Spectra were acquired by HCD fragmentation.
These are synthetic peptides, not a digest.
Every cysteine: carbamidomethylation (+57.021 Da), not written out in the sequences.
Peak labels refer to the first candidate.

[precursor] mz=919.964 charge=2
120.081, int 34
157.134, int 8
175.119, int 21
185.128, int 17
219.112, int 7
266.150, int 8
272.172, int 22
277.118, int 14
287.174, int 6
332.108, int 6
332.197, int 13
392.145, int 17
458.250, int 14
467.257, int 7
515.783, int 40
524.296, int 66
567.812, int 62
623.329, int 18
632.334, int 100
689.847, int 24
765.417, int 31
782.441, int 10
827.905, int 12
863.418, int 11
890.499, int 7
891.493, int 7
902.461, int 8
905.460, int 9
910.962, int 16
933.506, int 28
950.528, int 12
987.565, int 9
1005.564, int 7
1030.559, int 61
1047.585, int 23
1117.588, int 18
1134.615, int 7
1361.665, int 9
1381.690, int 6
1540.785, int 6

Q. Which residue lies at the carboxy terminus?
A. R, arginine.

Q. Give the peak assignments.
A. 175.119 = y_1, 272.172 = y_2, 458.250 = y_3, 782.441 = y_6, 950.528 = y_8, 1047.585 = y_9, 524.296 = y_9++, 1134.615 = y_10, 567.812 = y_10++, 632.334 = y_11++, 689.847 = y_12++, 827.905 = y_14++, 863.418 = y_15++, 185.128 = b_2, 332.197 = b_3, 765.417 = y_6-NH3, 933.506 = y_8-NH3, 467.257 = y_8-NH3++, 1030.559 = y_9-NH3, 515.783 = y_9-NH3++, 1117.588 = y_10-NH3, 623.329 = y_11-H2O++, 1361.665 = y_12-NH3, 157.134 = a_2, 910.962 = precursor-H2O++, 219.112 = internal AF, 266.150 = internal PPA, 277.118 = internal FE, 332.108 = internal DES, 392.145 = internal FED, 120.081 = F immonium

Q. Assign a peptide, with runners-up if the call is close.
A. LAFEDESPPAPARWPR
Confidence: confident, 99%
Not ruled out: none